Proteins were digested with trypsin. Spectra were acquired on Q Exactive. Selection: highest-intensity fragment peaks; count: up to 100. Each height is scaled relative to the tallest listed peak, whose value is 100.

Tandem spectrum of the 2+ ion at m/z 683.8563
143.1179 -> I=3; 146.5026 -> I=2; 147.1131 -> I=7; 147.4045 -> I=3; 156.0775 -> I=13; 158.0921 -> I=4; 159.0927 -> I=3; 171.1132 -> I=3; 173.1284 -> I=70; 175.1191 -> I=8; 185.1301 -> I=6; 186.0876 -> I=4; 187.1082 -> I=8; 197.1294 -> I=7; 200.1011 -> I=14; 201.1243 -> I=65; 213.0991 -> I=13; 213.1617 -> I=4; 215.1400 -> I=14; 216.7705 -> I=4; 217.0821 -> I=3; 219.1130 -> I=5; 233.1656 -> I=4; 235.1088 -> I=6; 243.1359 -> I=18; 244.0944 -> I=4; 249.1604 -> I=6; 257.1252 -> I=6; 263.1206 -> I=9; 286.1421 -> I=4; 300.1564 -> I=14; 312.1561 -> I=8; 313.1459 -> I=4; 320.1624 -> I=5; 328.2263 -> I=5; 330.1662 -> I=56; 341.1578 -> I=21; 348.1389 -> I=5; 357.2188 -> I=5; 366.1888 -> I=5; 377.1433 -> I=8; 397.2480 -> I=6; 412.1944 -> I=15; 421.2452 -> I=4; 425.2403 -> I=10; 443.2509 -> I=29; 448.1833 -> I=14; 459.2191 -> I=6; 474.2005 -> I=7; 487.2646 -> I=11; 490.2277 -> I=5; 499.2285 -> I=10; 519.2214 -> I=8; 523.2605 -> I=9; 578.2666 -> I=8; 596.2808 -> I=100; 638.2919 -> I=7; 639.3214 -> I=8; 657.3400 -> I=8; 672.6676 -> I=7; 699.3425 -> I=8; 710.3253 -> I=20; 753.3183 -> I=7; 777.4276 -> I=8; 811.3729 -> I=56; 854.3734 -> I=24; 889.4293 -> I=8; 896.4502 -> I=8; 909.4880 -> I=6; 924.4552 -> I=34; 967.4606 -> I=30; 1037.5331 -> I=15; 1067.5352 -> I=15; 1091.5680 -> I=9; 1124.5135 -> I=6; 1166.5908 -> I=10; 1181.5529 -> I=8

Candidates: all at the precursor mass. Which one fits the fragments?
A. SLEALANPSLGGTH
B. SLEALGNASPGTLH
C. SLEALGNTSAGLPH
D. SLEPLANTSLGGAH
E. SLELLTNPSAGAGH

Candidate E, SLELLTNPSAGAGH.

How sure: highly likely, 90%
Annotation:
156.0775  y1
173.1284  a2
186.0876  GAG internal
197.1294  LT-H2O internal
201.1243  b2
213.0991  y2
215.1400  LT internal
243.1359  LE internal
257.1252  AGAG internal
312.1561  b3-H2O
328.2263  LLT internal
330.1662  b3
341.1578  y4
412.1944  y5
425.2403  b4-H2O
443.2509  b4
499.2285  y6
578.2666  y7-H2O
596.2808  y7
710.3253  y8
811.3729  y9
924.4552  y10
1037.5331  y11
1166.5908  y12